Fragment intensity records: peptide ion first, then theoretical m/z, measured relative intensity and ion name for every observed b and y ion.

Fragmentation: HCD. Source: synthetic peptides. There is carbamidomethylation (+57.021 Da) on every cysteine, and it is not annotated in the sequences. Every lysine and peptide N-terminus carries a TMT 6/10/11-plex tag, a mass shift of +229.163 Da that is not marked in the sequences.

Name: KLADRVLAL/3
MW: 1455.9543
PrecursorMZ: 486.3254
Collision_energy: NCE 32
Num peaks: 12
132.102 624 y1
203.139 624 y2
294.218 624 b1++
350.760 375 b2++
386.278 375 b3++
443.792 999 b4++
521.842 125 b5++
571.393 749 y5
627.919 125 b7++
663.437 250 b8++
757.457 250 y7
870.541 250 y8

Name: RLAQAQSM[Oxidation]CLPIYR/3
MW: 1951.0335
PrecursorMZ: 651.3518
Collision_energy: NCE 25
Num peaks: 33
175.119 645 y1
193.639 62 b1++
250.181 52 b2++
274.663 146 y4++
285.700 83 b3++
331.205 31 y5++
338.182 135 y2
349.729 187 b4++
385.248 239 b5++
386.271 21 b1
411.221 42 y6++
449.277 822 b6++
451.266 42 y3
492.793 427 b7++
528.254 135 y8++
548.319 999 y4
566.311 395 b8++
570.393 52 b3
627.802 42 y10++
661.403 239 y5
698.451 73 b4
702.868 812 b10++
751.394 52 b11++
769.488 94 b5
807.937 427 b12++
821.434 375 y6
889.468 291 b13++
968.469 125 y7
984.579 31 b7
1055.501 239 y8
1183.560 52 y9
1254.597 52 y10
1404.729 21 b10

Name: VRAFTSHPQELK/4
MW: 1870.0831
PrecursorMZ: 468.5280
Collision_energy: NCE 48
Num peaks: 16
243.174 150 b2++
245.184 10 y2++
278.692 40 b3++
329.239 190 b1
352.226 40 b4++
376.276 999 y1
402.750 80 b5++
446.266 180 b6++
485.340 70 b2
489.360 460 y2
514.796 100 b7++
556.377 20 b3
618.402 260 y3
746.461 100 y4
804.493 60 b5
891.525 120 b6

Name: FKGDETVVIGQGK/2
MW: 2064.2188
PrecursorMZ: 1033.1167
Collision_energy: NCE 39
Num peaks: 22
376.276 330 y1
377.239 190 b1
433.297 589 y2
561.356 150 y3
568.821 190 b6++
618.377 999 y4
667.890 150 b8++
731.461 390 y5
734.497 210 b2
791.518 60 b3
830.530 260 y6
845.001 40 y12++
906.545 569 b4
929.598 90 y7
1030.646 70 y8
1035.588 170 b5
1136.635 200 b6
1159.688 80 y9
1235.704 200 b7
1331.737 50 y11
1334.772 220 b8
1447.856 80 b9

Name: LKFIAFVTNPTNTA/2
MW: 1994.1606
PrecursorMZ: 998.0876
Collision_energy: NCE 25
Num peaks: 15
503.246 999 y5
617.289 140 y6
639.423 230 b7++
689.947 240 b8++
700.512 90 b2
746.968 889 b9++
846.018 519 b11++
903.040 569 b12++
953.564 829 b13++
960.665 130 b4
1031.702 130 b5
1178.770 180 b6
1277.839 340 b7
1378.886 230 b8
1492.929 609 b9

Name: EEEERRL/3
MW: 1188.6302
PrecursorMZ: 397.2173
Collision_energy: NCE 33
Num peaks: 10
132.102 20 y1
222.656 330 y3++
287.177 999 y4++
288.203 120 y2
351.698 220 y5++
359.213 390 b1
416.220 160 y6++
488.255 649 b2
617.298 519 b3
746.341 130 b4